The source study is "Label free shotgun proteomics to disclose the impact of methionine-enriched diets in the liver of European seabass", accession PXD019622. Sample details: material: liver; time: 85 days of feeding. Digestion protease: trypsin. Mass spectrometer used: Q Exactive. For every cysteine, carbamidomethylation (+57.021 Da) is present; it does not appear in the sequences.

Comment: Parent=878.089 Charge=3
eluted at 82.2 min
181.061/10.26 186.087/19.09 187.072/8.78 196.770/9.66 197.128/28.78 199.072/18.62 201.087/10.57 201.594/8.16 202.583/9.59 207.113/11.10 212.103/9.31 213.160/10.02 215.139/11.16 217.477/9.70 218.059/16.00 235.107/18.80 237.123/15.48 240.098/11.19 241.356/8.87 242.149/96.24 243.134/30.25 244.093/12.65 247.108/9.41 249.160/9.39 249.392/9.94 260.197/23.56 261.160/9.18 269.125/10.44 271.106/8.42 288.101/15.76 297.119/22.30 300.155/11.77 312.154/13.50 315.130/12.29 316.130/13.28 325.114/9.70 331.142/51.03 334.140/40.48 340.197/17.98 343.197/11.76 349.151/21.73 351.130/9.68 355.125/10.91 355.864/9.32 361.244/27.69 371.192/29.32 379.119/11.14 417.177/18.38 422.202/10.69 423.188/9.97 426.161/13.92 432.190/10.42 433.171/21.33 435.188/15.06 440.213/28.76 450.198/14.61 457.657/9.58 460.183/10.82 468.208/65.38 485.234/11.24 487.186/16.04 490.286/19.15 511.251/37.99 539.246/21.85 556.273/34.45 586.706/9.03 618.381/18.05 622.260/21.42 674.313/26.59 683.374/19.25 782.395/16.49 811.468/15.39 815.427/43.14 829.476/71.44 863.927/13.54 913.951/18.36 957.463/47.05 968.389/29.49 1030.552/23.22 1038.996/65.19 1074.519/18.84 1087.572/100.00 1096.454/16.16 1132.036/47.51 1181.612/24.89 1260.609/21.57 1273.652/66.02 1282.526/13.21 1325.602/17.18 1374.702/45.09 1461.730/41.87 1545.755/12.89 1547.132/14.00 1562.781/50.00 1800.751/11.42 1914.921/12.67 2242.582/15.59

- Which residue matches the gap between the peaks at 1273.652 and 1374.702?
  The spacing of 101.050 matches threonine (T), whose residue mass is 101.048.

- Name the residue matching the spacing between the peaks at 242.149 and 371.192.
  It works out to 129.043, which fits glutamate (E) (residue mass 129.043).

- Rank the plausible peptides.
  {"AGLENAYSTYTSTWGSNPNKETIK": "99%"}

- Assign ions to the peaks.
  260.197 (y2) | 361.244 (y3) | 490.286 (y4) | 618.381 (y5) | 829.476 (y7) | 1030.552 (y9) | 1087.572 (y10) | 1273.652 (y11) | 1374.702 (y12) | 1461.730 (y13) | 1562.781 (y14) | 913.951 (y16++) | 957.463 (y17++) | 1038.996 (y18++) | 1074.519 (y19++) | 242.149 (b3) | 371.192 (b4) | 485.234 (b5) | 556.273 (b6) | 811.468 (y7-H2O) | 1545.755 (y14-NH3) | 468.208 (b5-NH3) | 539.246 (b6-NH3) | 343.197 (a4) | 186.087 (int(NA)) | 197.128 (int(TI-H2O)) | 207.113 (int(AY-CO)) | 212.103 (int(NP)) | 215.139 (int(TI)) | 235.107 (int(AY)) | 243.134 (int(LE)) | 244.093 (int(EN)) | 297.119 (int(ENA-H2O)) | 300.155 (int(GLE)) | 315.130 (int(ENA)) | 331.142 (int(WGS)) | 340.197 (int(PNK)) | 349.151 (int(NAY)) | 423.188 (int(AYST)) | 432.190 (int(STWG)) | 683.374 (int(PNKETI))

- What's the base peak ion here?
  m/z 1087.572 represents y10, namely the last 10 residues (GSNPNKETIK), charge 1+.